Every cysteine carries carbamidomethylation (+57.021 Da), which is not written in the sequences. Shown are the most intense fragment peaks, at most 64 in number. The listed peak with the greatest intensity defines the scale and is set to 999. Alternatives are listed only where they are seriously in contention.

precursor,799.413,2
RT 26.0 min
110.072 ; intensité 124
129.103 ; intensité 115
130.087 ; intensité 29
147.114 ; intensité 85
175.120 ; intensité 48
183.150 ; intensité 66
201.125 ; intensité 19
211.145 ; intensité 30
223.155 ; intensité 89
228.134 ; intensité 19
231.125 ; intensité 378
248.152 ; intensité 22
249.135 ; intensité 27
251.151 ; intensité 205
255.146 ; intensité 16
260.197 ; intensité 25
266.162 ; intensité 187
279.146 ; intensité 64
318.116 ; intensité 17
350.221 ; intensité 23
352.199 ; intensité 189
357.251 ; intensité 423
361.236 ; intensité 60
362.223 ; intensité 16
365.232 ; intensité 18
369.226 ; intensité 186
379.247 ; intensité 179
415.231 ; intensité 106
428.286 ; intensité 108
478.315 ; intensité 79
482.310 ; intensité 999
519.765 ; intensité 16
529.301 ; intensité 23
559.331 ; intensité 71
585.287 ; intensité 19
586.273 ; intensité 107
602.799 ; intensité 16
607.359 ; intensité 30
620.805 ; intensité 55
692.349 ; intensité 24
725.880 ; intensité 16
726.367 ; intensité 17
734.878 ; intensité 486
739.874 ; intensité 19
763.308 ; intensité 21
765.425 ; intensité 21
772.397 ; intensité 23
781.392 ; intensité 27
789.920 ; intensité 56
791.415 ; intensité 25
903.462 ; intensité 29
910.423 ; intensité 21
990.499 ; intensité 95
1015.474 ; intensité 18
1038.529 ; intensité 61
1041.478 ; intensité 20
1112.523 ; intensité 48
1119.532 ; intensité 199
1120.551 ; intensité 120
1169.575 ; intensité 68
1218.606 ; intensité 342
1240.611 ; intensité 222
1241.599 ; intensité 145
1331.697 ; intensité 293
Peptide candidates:
- KHLVESTNEMAPLK isolated at M+1 [90%]
Mods: none; Formula: C69H117N19O22S; Matched intensity: 59%; Protein: UDP-glucose:glycoprotein glucosyltransferase 1 (UGGT1, Q9NYU2); Position in protein: 306-319; Stretches of unproven order: T7-E9
Annotation: 110.072 = immonium H, 129.103 = y1-H2O, 130.087 = y1-NH3, 147.114 = y1, 183.150 = int PL-CO, 211.145 = int PL, 223.155 = int HL-CO, 248.152 = b2-H2O, 249.135 = b2-NH3, 251.151 = int HL, 260.197 = y2, 266.162 = b2, 350.221 = int HLV, 357.251 = y3, 361.236 = b3-H2O, 362.223 = b3-NH3, 379.247 = b3, 428.286 = y4, 478.315 = b4, 519.765 = b9++, 559.331 = y5, 585.287 = b10++, 607.359 = b5, 620.805 = b11++, 725.880 = b13++, 726.367 = y13-NH3++, 734.878 = y13++, 789.920 = prec-H2O++, 903.462 = y8, 990.499 = y9, 1038.529 = b9, 1119.532 = y10, 1169.575 = b10, 1218.606 = y11, 1240.611 = b11, 1331.697 = y12

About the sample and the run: Biological source: Homo sapiens. Proteins were proteolysed with trypsin. Spectra were acquired by HCD fragmentation.